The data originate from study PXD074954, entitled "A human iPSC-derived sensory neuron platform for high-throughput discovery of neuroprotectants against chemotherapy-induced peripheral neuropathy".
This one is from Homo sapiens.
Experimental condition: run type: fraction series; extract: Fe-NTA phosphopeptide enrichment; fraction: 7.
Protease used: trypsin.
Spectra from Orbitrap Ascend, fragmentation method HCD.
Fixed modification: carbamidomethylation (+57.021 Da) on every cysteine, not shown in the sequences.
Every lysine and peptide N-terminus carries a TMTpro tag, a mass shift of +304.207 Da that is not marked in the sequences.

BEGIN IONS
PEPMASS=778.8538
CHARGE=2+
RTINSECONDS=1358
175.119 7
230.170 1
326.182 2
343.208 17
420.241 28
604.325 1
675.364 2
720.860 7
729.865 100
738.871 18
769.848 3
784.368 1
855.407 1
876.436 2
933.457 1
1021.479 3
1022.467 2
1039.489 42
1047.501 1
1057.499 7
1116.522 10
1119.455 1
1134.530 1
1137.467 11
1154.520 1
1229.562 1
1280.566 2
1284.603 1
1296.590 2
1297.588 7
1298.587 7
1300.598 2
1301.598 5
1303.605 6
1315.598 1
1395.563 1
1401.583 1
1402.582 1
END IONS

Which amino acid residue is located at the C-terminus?
Arginine (R)

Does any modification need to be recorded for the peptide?
Yes, phosphorylation on S10.

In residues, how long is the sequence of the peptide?
Residues: 13.

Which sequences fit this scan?
DPSASNGGGS[Phospho]PAR
Certainty: firm, 99%

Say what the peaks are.
precursor-H3PO4++ 729.865 | y12-H3PO4 1039.489 | b1 420.241 | y3 343.208 | y12 1137.467 | b10-H3PO4 1116.522 | y1 175.119 | precursor-H2O++ 769.848 | y3-NH3 326.182 | b4 675.364 | b6 876.436 | b12-H3PO4 1284.603 | y9-H3PO4 784.368 | y12-H2O 1119.455 | b7 933.457 | y10-H3PO4 855.407 | b9 1047.501 | b3 604.325

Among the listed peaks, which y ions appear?
y1, y3 and y12.

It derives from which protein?
Vinexin (SORBS3, O60504), residues 364 to 376.

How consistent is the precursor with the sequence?
Compared with the calculated m/z (778.8549), the error amounts to -1.4 ppm.

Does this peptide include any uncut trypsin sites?
No site was missed.